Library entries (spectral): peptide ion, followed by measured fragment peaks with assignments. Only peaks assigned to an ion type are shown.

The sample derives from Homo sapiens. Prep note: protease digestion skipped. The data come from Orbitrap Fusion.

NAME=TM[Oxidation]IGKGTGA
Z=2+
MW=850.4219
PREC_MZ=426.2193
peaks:
74.059 <0.05> (a1)
84.081 <0.03> (K-NH3 immonium)
86.096 <0.01> (L/I immonium)
90.055 <0.01> (y1)
147.076 <0.02> (y2)
185.092 <0.01> (b2-CH4SO)
231.080 <0.02> (b2-H2O)
249.090 <0.08> (b2)
287.135 <0.01> (y4-H2O)
356.230 <0.01> (int(IGKG))
362.174 <0.01> (b3)
433.240 <0.01> (y5)
490.261 <0.11> (y6)
603.347 <0.20> (y7)
851.429 <1.00> (precursor)
//
Conf.: 99%

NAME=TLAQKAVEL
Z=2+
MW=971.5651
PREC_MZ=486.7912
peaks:
84.043 <0.01> (E-H2O immonium)
84.081 <0.08> (K-NH3 immonium)
86.096 <0.32> (L/I immonium)
101.071 <0.05> (Q immonium)
102.055 <0.02> (E immonium)
132.102 <0.08> (y1)
187.144 <0.26> (a2)
197.129 <0.03> (b2-H2O)
215.140 <0.11> (b2)
243.134 <0.07> (y2-H2O)
261.145 <0.02> (y2)
286.178 <0.01> (b3)
328.200 <0.02> (int(AQK))
399.235 <0.03> (int(AQKA))
421.242 <0.04> (b8²⁺)
428.254 <0.02> (int(KAVE))
559.346 <0.03> (y5)
613.370 <0.02> (b6)
687.404 <0.03> (y6)
712.434 <0.06> (b7)
758.442 <0.29> (y7)
841.474 <0.11> (b8)
972.570 <1.00> (precursor)
//
Conf.: 99%